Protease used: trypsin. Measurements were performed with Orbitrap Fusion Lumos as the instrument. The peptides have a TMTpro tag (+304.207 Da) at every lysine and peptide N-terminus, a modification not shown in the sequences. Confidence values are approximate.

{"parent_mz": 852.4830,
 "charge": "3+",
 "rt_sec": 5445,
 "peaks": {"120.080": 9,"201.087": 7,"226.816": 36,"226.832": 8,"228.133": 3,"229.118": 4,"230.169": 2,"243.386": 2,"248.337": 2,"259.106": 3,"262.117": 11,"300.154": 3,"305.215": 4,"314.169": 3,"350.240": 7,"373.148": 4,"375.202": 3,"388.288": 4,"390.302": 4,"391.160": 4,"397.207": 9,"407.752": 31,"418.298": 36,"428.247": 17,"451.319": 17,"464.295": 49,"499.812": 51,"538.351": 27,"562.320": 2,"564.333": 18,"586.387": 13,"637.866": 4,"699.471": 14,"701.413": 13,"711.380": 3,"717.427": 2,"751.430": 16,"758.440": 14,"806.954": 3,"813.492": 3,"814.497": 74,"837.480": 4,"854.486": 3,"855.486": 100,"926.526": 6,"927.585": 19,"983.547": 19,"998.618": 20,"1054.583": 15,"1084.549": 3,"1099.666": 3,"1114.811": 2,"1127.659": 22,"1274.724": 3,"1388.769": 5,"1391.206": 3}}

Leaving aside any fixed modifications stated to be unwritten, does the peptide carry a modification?
None to report.

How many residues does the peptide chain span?
It has 19 residues.

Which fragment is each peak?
{"y(1) +K": 451.32, "y(2) +S": 538.35, "y(3) +Y": 701.41, "y(4) +G": 758.44, "y(5) +P": 855.49, "y(5)^2": 428.25, "y(6) +A": 926.53, "y(7) +G": 983.55, "y(8) +A": 1054.58, "b(1) +L": 418.30, "b(3) +PA": 586.39, "b(4) +L": 699.47, "b(5) +D": 814.50, "b(6) +L": 927.59, "b(7) +A": 998.62, "b(8) +E": 1127.66, "b(9) +F": 1274.72, "b(10) +N": 1388.77, "y(5)-H2O": 837.48, "a(1)": 390.30, "a(8)": 1099.67, "int. AE": 201.09, "int. NI": 228.13, "int. LD": 229.12, "int. FN": 262.12, "int. ALD": 300.15, "int. LAE": 314.17, "int. EFN-H2O": 373.15, "int. FNI": 375.20, "int. EFN": 391.16, "int. PALD": 397.21, "immonium F": 120.08, "cleaved tag": 305.22}

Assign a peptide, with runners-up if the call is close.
{"LPALDLAEFNIAGAPGYSK": "99%"}

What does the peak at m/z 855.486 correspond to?
The peak at m/z 855.486 comes from y(5), that is, the last 5 residues (PGYSK), charge 1+.

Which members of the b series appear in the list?
b1, b3, b4, b5, b6, b7, b8, b9 and b10.